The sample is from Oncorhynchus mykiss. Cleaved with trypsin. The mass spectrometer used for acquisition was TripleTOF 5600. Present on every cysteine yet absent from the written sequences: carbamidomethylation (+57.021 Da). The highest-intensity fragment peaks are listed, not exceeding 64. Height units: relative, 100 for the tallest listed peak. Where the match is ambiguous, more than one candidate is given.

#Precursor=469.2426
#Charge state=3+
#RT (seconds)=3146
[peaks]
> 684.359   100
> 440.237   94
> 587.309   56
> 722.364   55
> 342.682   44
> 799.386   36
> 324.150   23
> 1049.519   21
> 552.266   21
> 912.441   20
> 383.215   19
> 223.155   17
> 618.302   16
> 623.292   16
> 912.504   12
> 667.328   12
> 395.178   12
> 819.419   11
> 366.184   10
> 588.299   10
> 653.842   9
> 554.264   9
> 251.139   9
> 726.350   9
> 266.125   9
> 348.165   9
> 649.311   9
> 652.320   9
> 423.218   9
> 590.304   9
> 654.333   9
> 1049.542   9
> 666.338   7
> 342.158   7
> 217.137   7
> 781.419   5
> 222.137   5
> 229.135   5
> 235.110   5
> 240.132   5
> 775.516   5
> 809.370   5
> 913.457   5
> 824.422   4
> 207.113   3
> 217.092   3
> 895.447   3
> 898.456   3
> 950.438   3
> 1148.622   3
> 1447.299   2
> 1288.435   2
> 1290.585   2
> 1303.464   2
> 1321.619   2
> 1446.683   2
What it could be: {"VAWHIDPFGHAR": "99%"}
Chemical formula: C66H92N20O15 | Precursor error: +0.6 ppm | Share of listed intensity explained: 57% | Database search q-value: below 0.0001 | Precursor neutral mass: 1404.706 Da | Order not fixed by the main ion series: V1-A2, W3-I5, H10-R12
Peak labels:
* 266.125 = internal-GHA
* 342.158 = internal-FGH
* 342.682 = y6^2
* 383.215 = y3
* 440.237 = y4
* 587.309 = y5
* 618.302 = y10^2
* 667.328 = y6-NH3
* 684.359 = y6
* 722.364 = b6
* 799.386 = y7
* 819.419 = b7
* 895.447 = y8-NH3